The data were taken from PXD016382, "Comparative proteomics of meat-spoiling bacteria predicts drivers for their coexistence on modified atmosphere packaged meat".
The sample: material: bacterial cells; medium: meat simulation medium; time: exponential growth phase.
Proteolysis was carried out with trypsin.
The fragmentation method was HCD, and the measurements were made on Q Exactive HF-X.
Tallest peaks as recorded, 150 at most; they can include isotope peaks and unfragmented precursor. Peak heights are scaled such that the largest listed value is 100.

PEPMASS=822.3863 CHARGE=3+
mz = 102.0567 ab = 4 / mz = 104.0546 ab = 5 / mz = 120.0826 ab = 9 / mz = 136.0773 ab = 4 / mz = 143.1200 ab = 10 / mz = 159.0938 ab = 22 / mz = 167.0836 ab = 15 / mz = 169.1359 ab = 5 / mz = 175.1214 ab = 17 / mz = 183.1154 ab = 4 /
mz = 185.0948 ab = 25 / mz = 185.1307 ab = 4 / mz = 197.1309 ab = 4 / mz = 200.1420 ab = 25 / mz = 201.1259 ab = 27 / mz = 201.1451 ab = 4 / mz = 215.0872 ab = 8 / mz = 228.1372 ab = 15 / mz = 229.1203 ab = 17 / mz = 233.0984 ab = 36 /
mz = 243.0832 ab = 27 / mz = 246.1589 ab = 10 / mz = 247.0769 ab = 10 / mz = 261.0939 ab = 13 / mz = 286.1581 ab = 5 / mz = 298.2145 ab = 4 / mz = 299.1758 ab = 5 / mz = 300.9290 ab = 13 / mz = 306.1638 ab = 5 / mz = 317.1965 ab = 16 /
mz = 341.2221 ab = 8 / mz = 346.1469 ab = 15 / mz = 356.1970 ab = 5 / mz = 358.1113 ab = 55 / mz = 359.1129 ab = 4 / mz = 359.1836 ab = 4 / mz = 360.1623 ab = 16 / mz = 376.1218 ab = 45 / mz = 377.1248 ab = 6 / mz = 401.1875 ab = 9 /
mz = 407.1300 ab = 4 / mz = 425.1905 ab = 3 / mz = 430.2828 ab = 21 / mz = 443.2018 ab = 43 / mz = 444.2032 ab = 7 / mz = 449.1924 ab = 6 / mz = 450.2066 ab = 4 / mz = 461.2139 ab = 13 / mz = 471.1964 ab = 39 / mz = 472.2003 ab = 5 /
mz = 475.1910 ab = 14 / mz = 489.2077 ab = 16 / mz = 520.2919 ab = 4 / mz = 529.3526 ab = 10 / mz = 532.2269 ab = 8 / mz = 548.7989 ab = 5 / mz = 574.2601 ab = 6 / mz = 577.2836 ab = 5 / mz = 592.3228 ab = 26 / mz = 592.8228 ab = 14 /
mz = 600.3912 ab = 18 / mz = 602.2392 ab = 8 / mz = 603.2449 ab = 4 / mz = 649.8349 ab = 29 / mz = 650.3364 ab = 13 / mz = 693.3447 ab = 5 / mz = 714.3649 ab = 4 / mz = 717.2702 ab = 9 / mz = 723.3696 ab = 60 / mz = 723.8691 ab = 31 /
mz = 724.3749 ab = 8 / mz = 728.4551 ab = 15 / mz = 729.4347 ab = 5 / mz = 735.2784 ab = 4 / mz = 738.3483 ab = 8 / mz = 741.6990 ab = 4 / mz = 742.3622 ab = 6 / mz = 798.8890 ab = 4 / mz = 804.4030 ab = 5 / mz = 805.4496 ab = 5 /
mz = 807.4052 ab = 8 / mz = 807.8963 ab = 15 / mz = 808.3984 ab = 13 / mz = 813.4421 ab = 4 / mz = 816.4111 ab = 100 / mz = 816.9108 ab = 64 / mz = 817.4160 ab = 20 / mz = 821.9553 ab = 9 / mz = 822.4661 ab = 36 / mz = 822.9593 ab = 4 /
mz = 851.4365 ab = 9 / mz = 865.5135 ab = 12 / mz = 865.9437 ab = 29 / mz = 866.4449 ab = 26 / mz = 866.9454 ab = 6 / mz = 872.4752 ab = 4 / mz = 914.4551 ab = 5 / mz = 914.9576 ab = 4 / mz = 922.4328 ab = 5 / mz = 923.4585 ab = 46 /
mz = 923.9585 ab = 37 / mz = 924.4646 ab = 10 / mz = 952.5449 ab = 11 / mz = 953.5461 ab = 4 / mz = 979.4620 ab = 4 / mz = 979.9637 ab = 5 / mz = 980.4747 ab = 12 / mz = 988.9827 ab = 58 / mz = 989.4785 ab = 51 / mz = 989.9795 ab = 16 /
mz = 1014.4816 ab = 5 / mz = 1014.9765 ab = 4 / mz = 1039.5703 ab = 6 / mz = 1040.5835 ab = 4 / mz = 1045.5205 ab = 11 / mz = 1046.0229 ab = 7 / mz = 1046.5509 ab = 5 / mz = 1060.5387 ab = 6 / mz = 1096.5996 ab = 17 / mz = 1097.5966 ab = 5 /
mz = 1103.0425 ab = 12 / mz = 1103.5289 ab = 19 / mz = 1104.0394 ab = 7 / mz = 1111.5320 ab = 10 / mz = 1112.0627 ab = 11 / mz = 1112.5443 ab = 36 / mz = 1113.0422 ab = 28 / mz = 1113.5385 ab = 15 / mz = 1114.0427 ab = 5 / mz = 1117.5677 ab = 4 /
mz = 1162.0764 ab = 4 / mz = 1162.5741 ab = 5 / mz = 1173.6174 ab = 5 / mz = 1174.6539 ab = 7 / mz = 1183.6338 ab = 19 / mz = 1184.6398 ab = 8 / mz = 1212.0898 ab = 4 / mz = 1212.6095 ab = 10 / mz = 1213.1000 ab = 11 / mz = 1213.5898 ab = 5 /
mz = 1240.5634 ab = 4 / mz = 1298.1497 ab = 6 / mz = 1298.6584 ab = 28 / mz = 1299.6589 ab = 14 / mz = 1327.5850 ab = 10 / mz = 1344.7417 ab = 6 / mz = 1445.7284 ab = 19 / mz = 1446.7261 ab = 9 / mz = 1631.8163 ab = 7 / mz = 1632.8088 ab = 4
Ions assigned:
175.1214 y1 +R
246.1589 y2 +A
317.1965 y3 +A
430.2828 y4 +L
529.3526 y5 +V
600.3912 y6 +A
728.4551 y7 +Q
865.5135 y8 +H
952.5449 y9 +S
1039.5703 y10 +S
520.2919 y10^2
1096.5996 y11 +G
548.7989 y11^2
1183.6338 y12 +S
592.3228 y12^2
1298.6584 y13 +D
649.8349 y13^2
1445.7284 y14 +F
723.3696 y14^2
1631.8163 y15 +W
816.4111 y15^2
865.9437 y16^2 +V
923.4585 y17^2 +D
988.9827 y18^2 +M
1045.5205 y19^2 +I
1103.0425 y20^2 +D
261.0939 b2 +EM
376.1218 b3 +D
489.2077 b4 +I
735.2784 b6 +MD
714.3649 y14-H2O^2
807.4052 y15-H2O^2
807.8963 y15-NH3^2
914.4551 y17-H2O^2
980.4747 y18-NH3^2
243.0832 b2-H2O
358.1113 b3-H2O
471.1964 b4-H2O
602.2392 b5-H2O
717.2702 b6-H2O
102.0567 a1
233.0984 a2
461.2139 a4
185.1307 internal LA
201.1259 internal DI-CO
229.1203 internal DI
247.0769 internal MD
286.1581 internal VW
299.1758 internal QAV
346.1469 internal MDV
360.1623 internal MDI
401.1875 internal DVW
475.1910 internal DIMD
532.2269 internal MDVW
104.0546 imm(M)
120.0826 imm(F)
159.0938 imm(W)
359.1129 b3-H2O M+1
377.1248 b3 M+1
472.2003 b4-H2O M+1
592.8228 y12^2 M+1
603.2449 b5-H2O M+1
650.3364 y13^2 M+1
723.8691 y14^2 M+1
724.3749 y14^2 M+2
808.3984 y15-NH3^2 M+1
816.9108 y15^2 M+1
817.4160 y15^2 M+2
866.4449 y16^2 M+1
866.9454 y16^2 M+2
914.9576 y17-H2O^2 M+1
923.9585 y17^2 M+1
924.4646 y17^2 M+2
953.5461 y9 M+1
989.4785 y18^2 M+1
989.9795 y18^2 M+2
1046.0229 y19^2 M+1
1097.5966 y11 M+1
1184.6398 y12 M+1
1299.6589 y13 M+1
1446.7261 y14 M+1
1632.8088 y15 M+1
Suggested sequence: EMDIMDVWFDSGSSHQAVLAAR
Posterior probability: 90%
Calculated mass: 2464.1151 Da
Matched intensity: 71%
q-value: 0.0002
From protein: Isoleucine--tRNA ligase (ileS, A0AAW9KAK8)
Residues: 519-540